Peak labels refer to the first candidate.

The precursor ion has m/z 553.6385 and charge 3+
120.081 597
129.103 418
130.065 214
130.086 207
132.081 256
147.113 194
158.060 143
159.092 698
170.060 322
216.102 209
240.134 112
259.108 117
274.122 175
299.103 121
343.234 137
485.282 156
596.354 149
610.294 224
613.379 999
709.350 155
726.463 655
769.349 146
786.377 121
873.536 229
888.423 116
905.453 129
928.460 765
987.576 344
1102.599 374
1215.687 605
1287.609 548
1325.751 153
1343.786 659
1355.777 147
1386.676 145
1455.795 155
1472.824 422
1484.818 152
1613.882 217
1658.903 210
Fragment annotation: 120.081 = F immonium, 129.103 = y(1)-H2O, 130.086 = y(1)-NH3, 147.113 = y(1), 159.092 = W immonium, 343.234 = y(3), 596.354 = y(5)-NH3, 613.379 = y(5), 726.463 = y(6), 769.349 = b(6)-NH3, 786.377 = b(6), 873.536 = y(7), 987.576 = y(8), 1102.599 = y(9), 1215.687 = y(10), 1343.786 = y(11), 1455.795 = y(12)-NH3, 1472.824 = y(12), 1658.903 = p
What it could be:
1) WEKLDNFINRPVK 99%
Monoisotopic mass: 1657.8940 Da; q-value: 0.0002; From protein: Bifunctional ligase/repressor BirA (birA, P06709); Location: 265-277; Order not shown by the fragments: N9-R10, P11-V12

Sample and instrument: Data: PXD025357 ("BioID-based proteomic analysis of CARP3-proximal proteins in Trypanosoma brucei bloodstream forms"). Taxon: Trypanosoma brucei. Sample conditions: material: cells; time: bloodstream form. The protease here was trypsin. Measured on Q Exactive. These are deconvoluted peaks, so an ion of higher charge, the precursor included, can appear at its 1+ m/z.